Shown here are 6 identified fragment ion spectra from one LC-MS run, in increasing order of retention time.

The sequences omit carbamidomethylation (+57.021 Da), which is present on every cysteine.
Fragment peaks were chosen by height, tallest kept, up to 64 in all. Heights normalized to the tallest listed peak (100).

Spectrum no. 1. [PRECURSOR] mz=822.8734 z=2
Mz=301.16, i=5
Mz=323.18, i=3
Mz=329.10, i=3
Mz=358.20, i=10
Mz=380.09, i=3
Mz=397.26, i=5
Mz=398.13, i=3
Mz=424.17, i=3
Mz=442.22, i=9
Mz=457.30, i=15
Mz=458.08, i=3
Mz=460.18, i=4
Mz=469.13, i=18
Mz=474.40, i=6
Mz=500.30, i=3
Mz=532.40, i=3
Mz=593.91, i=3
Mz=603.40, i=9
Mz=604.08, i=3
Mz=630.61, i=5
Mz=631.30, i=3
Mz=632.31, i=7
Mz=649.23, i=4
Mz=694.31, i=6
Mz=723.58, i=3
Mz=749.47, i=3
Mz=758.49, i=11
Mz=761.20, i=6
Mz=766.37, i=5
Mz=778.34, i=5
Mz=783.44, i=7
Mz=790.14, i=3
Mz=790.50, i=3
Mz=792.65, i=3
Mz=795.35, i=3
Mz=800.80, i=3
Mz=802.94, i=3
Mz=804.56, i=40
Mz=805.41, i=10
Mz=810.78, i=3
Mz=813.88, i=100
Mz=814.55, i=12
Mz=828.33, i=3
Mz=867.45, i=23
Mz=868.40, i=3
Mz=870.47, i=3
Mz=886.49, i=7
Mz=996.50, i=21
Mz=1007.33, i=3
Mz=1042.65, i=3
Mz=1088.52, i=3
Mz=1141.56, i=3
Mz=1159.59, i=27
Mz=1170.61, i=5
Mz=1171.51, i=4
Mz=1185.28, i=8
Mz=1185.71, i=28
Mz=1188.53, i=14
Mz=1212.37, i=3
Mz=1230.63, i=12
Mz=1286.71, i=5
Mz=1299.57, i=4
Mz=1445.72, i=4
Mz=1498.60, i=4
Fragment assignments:
y4	474.40
y5 +E	603.40
y6 +Y	766.37
y7 +T	867.45
y8 +E	996.50
y9 +Y	1159.59
y10 +A	1230.63
y12 +SQ	1445.72
y12++	723.58
b6	649.23
b7 +E	778.34
b9 +TY	1042.65
b10 +E	1171.51
b11 +Q	1299.57
b13 +QA	1498.60
y4-NH3	457.30
y6-NH3	749.47
y9-H2O	1141.56
b4-H2O	397.26
b5-NH3	469.13
b6-H2O	631.30
b6-NH3	632.31
p-H2O++	813.88
y7 13C	868.40
Putative peptide: QASQAYETYEQQAK (prob. 99%)
Calculated mass: 1643.7427 Da
Precursor error: -6.4 ppm
Backbone bonds with an ion: 10 of 13
Taxon: Prymnesium parvum
Precursor neutral mass: 1643.732 Da

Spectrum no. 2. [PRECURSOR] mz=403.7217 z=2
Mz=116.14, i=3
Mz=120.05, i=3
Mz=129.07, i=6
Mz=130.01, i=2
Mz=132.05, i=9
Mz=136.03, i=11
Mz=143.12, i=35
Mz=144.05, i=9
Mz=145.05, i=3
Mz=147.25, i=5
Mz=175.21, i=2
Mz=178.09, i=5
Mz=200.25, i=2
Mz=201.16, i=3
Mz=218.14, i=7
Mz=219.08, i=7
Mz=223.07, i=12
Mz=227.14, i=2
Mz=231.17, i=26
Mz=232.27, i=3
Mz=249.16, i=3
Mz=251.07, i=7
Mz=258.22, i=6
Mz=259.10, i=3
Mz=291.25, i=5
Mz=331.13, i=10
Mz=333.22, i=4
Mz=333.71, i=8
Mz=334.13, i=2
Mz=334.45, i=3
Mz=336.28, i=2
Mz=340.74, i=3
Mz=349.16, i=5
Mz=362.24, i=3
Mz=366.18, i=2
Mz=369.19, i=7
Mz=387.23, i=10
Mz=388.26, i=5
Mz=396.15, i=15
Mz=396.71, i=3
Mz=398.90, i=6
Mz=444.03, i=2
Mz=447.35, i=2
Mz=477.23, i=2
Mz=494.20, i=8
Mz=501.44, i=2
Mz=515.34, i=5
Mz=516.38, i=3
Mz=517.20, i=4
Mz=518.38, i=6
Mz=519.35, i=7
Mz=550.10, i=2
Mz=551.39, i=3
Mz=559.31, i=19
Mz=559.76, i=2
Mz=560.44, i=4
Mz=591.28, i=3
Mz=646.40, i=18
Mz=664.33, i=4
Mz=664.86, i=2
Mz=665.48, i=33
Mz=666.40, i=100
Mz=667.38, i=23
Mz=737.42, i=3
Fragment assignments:
y1 +K	147.25
y2 +A	218.14
y3 +L	331.13
y5 +DA	517.20
y6 +F	664.33
b2 +AA	143.12
y1-H2O	129.07
y2-NH3	201.16
y6-H2O	646.40
b4-H2O	387.23
imm F	120.05
Putative peptide: AAFDALAK (prob. 98%)
Calculated mass: 805.4334 Da
Precursor error: -5.6 ppm
Backbone bonds with an ion: 5 of 7
Taxon: Prymnesium parvum
Precursor neutral mass: 805.429 Da

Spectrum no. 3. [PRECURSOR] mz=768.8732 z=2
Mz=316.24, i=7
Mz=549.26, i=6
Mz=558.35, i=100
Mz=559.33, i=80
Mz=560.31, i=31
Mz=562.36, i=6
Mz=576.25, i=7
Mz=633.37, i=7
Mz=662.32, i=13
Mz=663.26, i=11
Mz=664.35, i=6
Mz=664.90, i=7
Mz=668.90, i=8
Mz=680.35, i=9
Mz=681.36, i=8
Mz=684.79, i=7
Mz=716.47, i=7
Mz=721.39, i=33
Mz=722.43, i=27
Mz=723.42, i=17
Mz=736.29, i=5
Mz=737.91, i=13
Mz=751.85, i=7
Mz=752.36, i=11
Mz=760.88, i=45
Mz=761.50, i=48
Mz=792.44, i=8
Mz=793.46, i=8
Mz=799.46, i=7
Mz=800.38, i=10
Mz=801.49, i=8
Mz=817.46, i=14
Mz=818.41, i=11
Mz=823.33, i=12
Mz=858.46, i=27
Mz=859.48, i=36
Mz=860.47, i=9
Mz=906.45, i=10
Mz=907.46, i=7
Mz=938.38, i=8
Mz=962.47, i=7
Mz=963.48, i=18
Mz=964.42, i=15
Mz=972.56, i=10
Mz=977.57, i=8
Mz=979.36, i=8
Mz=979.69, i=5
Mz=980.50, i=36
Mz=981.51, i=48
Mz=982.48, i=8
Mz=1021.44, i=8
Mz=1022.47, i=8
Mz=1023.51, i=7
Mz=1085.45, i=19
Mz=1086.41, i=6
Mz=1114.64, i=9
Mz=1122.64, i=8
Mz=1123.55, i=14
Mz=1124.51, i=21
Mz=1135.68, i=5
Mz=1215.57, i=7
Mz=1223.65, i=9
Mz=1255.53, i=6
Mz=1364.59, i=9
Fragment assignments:
y5	558.35
y6 +Y	721.39
y7 +A	792.44
y8 +N	906.45
y9 +D	1021.44
y10 +T	1122.64
b3 +AMI	316.24
b9	979.36
b8-NH3	799.46
b9-NH3	962.47
y8 13C	907.46
Putative peptide: AMIVTDNAYPNTAR (prob. 90%)
Calculated mass: 1535.7402 Da
Precursor error: -5.4 ppm
Backbone bonds with an ion: 7 of 13
Taxon: Prymnesium parvum
Precursor neutral mass: 1535.732 Da

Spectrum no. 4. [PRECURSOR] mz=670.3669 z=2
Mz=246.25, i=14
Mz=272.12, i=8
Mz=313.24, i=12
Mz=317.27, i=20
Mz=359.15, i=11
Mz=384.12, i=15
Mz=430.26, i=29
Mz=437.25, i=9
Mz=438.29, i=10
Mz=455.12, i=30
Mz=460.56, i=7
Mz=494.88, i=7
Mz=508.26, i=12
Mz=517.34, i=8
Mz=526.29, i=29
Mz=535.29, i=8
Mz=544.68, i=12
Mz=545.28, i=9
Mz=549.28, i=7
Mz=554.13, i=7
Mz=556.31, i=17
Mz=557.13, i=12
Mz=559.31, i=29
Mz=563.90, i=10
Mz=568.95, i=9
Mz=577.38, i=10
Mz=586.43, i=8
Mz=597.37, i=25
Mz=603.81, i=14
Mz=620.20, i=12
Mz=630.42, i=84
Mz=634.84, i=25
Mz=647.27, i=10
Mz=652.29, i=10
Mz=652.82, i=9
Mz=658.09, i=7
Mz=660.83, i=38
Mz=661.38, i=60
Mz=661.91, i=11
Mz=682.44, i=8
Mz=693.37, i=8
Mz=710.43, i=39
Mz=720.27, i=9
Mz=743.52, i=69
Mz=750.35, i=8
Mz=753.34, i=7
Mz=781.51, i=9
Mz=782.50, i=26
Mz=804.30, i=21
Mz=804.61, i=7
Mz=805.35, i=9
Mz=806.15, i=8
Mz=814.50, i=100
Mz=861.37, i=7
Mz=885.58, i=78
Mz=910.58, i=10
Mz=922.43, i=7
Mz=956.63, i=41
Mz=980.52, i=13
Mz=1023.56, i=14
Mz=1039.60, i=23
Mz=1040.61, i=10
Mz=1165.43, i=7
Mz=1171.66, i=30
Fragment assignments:
y2 +AR	246.25
y3 +A	317.27
y4 +L	430.26
y5 +E	559.31
y6 +A	630.42
y7 +L	743.52
y8 +A	814.50
y9 +A	885.58
y10 +A	956.63
y12 +SQ	1171.66
y12++	586.43
y13++ +P	634.84
b4	384.12
b5 +A	455.12
b6 +A	526.29
b7 +A	597.37
b8 +L	710.43
b9 +A	781.51
b10 +E	910.58
b11 +L	1023.56
b5-H2O	437.25
b5-NH3	438.29
b6-H2O	508.26
b8-NH3	693.37
a8	682.44
p-H2O++	661.38
Putative peptide: APSQAAALAELAAR (prob. 99%)
Calculated mass: 1338.7256 Da
Precursor error: -4.7 ppm
Backbone bonds with an ion: 11 of 13
Taxon: Prymnesium parvum
Precursor neutral mass: 1338.719 Da

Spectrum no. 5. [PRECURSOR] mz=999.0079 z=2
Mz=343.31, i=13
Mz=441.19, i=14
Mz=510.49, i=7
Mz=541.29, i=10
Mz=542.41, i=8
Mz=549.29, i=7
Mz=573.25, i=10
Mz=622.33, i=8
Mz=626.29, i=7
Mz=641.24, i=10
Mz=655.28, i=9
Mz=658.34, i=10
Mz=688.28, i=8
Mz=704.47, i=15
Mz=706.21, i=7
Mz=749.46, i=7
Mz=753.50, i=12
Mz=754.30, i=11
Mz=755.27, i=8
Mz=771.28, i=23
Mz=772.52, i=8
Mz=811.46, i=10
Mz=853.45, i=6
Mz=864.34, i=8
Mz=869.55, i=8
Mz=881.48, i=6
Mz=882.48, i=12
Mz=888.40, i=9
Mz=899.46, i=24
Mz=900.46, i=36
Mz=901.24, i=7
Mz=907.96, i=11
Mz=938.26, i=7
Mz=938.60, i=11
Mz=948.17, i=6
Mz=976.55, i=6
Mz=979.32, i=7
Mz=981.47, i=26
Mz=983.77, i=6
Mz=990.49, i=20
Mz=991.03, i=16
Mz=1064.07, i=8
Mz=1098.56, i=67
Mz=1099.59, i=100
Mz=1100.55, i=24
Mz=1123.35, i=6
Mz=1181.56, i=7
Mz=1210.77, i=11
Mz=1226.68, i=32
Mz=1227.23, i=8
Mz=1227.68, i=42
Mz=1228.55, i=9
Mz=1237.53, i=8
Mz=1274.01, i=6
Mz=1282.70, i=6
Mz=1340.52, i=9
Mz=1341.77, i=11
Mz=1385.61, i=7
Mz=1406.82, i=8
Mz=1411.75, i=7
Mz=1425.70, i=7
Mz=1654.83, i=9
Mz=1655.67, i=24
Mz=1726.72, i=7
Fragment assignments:
y3 +APR	343.31
y5 +TE	573.25
y8 +DEA	888.40
y10 +PL	1098.56
y11 +Q	1226.68
b7	658.34
b8 +I	771.28
b9 +Q	899.46
b16	1654.83
y6-H2O	626.29
b8-H2O	753.50
b9-H2O	881.48
b9-NH3	882.48
b14-H2O	1406.82
Putative peptide: VSALSEAIQPLDEATEAPR (prob. 90%)
Calculated mass: 1996.0113 Da
Precursor error: -5.0 ppm
Backbone bonds with an ion: 6 of 18
Taxon: Prymnesium parvum
Precursor neutral mass: 1996.001 Da

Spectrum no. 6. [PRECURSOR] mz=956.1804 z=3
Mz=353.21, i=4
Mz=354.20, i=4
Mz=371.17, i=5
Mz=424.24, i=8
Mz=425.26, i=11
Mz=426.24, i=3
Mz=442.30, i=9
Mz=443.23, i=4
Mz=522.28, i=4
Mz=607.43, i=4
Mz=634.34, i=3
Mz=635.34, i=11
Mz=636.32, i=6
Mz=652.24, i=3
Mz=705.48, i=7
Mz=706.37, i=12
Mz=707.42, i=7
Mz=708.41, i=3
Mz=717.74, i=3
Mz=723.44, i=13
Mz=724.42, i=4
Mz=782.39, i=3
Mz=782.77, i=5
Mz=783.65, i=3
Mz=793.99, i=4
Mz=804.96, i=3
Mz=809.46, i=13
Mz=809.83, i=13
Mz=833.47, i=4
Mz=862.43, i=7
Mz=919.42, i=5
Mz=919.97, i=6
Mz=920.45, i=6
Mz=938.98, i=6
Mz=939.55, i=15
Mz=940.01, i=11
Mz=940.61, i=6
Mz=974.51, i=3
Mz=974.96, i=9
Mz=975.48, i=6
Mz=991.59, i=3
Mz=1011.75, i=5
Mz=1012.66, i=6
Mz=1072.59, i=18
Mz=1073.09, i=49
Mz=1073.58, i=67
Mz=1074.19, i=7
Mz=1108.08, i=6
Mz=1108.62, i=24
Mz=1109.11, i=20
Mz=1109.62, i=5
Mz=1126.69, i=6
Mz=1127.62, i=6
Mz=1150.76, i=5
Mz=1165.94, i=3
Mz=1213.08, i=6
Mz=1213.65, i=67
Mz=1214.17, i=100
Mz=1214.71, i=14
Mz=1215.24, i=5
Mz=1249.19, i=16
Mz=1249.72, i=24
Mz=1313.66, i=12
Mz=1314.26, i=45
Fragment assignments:
y8	782.39
y11 +ASA	1011.75
y12 +D	1126.69
y19++	938.98
y20++ +A	974.96
y22++ +PV	1072.59
y23++ +A	1108.08
y25++ +PI	1213.65
y25+++	809.46
y27++ +EA	1313.66
b4	442.30
b6 +PI	652.24
b7 +A	723.44
b3-H2O	353.21
b3-NH3	354.20
b4-H2O	424.24
b4-NH3	425.26
b5-NH3	522.28
b6-H2O	634.34
b6-NH3	635.34
b7-H2O	705.48
b7-NH3	706.37
b4-NH3 13C	426.24
b4 13C	443.23
b7-NH3 13C	707.42
b7 13C	724.42
Putative peptide: QLEAPIAPVAPVGRPEDDASAPLALAAAR (prob. 90%)
Calculated mass: 2865.5349 Da
Precursor error: -5.4 ppm
Backbone bonds with an ion: 9 of 28
Taxon: Prymnesium parvum
Precursor neutral mass: 2865.519 Da

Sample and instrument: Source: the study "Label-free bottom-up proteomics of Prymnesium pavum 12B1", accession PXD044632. Sample source (organism): Prymnesium parvum. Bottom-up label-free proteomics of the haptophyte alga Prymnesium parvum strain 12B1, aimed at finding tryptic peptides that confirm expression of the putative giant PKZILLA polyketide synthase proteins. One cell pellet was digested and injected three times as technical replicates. Sample conditions: strain: 12B1; material: lyophilized cell pellet; extract: tryptic peptides (urea/SDS lysate). The protease here was trypsin. Tandem mass spectra were obtained on Orbitrap Fusion by means of CID fragmentation. Fragment masses are of low resolution, good to about 0.5 m/z.